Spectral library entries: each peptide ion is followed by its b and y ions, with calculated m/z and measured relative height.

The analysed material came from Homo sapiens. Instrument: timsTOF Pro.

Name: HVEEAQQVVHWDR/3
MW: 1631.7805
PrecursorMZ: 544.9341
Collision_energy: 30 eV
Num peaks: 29
237.135 17 b2
248.114 12 b4++
283.632 18 b5++
290.146 16 y2
307.146 28 y4++
347.661 20 b6++
356.680 6 y5++
366.177 15 b3
411.691 7 b7++
476.225 37 y3
495.220 31 b4
566.257 29 b5
569.791 15 y9++
579.289 14 b10++
613.284 100 y4
634.313 14 y10++
694.315 25 b6
698.834 15 y11++
712.353 81 y5
729.842 11 b12++
748.368 6 y12++
811.421 35 y6
822.374 11 b7
921.442 6 b8
939.480 18 y7
1020.511 5 b9
1067.538 13 y8
1138.575 6 y9
1267.618 7 y10

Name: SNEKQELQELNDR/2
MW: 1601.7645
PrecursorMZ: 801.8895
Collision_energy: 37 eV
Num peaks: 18
202.082 68 b2
331.125 97 b3
404.189 79 y3
459.220 42 b4
517.273 34 y4
587.278 84 b5
646.315 85 y5
716.321 73 b6
774.374 100 y6
829.405 62 b7
887.458 79 y7
957.464 62 b8
1016.501 79 y8
1086.506 38 b9
1144.559 68 y9
1272.654 21 y10
1401.697 41 y11
1428.660 42 b12

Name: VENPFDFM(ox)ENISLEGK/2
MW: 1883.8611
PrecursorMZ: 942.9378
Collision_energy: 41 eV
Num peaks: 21
229.118 22 b2
333.177 100 y3
343.161 69 b3
440.214 14 b4
446.261 41 y4
533.293 52 y5
587.282 28 b5
646.377 19 y6
702.309 32 b6
760.420 8 y7
849.378 38 b7
889.463 17 y8
1036.498 75 y9
1125.456 27 b9
1183.566 32 y10
1239.499 25 b10
1298.593 27 y11
1352.583 7 b11
1439.615 18 b12
1445.662 23 y12
1656.757 8 y14

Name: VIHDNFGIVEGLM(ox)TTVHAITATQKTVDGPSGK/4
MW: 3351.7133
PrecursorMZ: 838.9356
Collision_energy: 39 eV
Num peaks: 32
233.126 50 b4++
350.219 100 b3
392.193 63 b7++
445.241 68 y5
448.735 57 b8++
465.246 33 b4
498.269 62 b9++
559.296 65 y11++
560.267 43 y6
562.790 47 b10++
579.289 32 b5
647.843 61 b12++
659.336 38 y7
721.361 69 b13++
726.357 43 b6
760.384 47 y8
783.378 54 b7
805.928 39 y16++
888.479 27 y9
896.462 88 b8
905.987 50 y18++
940.472 64 b17++
956.510 97 y19++
995.531 18 b9
1016.537 10 y10
1030.028 71 y20++
1115.081 58 y22++
1118.575 20 b21++
1179.602 31 y23++
1181.595 23 b11
1289.670 9 y13
1347.700 63 b25++